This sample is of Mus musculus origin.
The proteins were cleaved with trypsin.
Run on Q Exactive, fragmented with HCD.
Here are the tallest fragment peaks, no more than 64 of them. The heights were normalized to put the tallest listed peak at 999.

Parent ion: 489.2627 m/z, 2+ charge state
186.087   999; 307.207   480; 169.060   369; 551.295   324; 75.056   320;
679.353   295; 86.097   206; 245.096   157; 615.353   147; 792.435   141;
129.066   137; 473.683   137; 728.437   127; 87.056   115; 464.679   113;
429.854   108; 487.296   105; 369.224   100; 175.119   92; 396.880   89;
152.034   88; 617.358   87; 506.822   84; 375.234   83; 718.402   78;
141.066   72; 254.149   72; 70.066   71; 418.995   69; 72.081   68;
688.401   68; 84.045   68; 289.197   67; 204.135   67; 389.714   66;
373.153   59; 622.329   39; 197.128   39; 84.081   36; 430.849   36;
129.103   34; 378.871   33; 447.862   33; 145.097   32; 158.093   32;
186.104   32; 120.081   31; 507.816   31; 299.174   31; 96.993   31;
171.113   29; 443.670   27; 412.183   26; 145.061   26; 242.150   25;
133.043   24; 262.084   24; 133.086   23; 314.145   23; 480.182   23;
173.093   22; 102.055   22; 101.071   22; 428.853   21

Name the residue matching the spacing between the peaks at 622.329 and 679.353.
Difference 57.024, in line with glycine (G) (residue mass 57.021).

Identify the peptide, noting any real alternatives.
GQIGAPM[Oxidation]PGK[Label:13C(6)]
Confidence: 0.99

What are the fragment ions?
mz,ion
307.207,y3+
551.295,y5+
622.329,y6+
679.353,y7+
792.435,y8+
186.087,b2+
299.174,b3+
289.197,y3-H2O+
487.296,y5-CH4SO+
615.353,y7-CH4SO+
728.437,y8-CH4SO+
169.060,b2-NH3+
158.093,a2+
129.066,int. GA
171.113,int. IG
242.150,int. QI
245.096,int. PM[Oxidation]
373.153,int. GAPM[Oxidation]
70.066,imm P
84.045,imm Q-NH3
86.097,imm L/I
101.071,imm Q

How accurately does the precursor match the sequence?
The mass error is +0.1 ppm, as the calculated m/z is 489.2626.